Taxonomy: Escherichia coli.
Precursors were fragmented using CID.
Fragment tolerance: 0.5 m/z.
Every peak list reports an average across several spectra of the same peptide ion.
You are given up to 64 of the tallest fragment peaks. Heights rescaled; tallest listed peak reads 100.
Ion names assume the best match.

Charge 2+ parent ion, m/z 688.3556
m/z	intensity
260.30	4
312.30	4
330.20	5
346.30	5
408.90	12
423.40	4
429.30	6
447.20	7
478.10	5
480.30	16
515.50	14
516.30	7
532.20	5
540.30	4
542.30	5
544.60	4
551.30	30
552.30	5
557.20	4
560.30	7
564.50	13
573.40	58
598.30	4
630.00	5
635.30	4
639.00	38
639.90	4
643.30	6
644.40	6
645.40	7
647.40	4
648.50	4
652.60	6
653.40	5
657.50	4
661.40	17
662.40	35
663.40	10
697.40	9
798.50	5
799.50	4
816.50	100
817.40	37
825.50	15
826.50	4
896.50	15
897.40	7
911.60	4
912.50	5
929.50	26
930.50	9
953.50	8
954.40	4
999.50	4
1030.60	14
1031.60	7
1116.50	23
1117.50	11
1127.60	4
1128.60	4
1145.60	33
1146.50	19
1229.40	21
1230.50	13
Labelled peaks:
y(2)	260.30
y(3)	423.40
y(4)	480.30
y(5)	551.30
y(7)	816.50
y(7)²⁺	408.90
y(8)	929.50
y(9)	1030.60
y(10)	1145.60
y(10)²⁺	573.40
y(11)²⁺	639.00
b(3)	346.30
b(4)	447.20
b(5)	560.30
b(6)	697.40
b(7)	825.50
b(8)	896.50
b(9)	953.50
b(10)	1116.50
y(6)-H2O	661.40
y(6)-NH3	662.40
y(8)-NH3	912.50
y(10)-H2O	1127.60
y(10)-H2O²⁺	564.50
b(4)-H2O	429.30
b(5)-H2O	542.30
y(5)+i	552.30
y(6)-NH3+i	663.40
y(7)+i	817.40
b(7)+i	826.50
b(8)+i	897.40
y(8)+i	930.50
b(9)+i	954.40
y(9)+i	1031.60
b(10)+i	1117.50
y(10)+i	1146.50
Putative peptide: VMDTLHQAGYLK
Certainty: 99%
Modifications: none | Molecular formula: C61H98N16O18S | Monoisotopic mass: 1374.6966 Da | Explained intensity: 79% | Source protein: Biopolymer transport protein ExbD (exbD, P0ABV2) | Residues: 118-129 | Taxon: Escherichia coli | Residues whose order the peaks leave open: L11-K12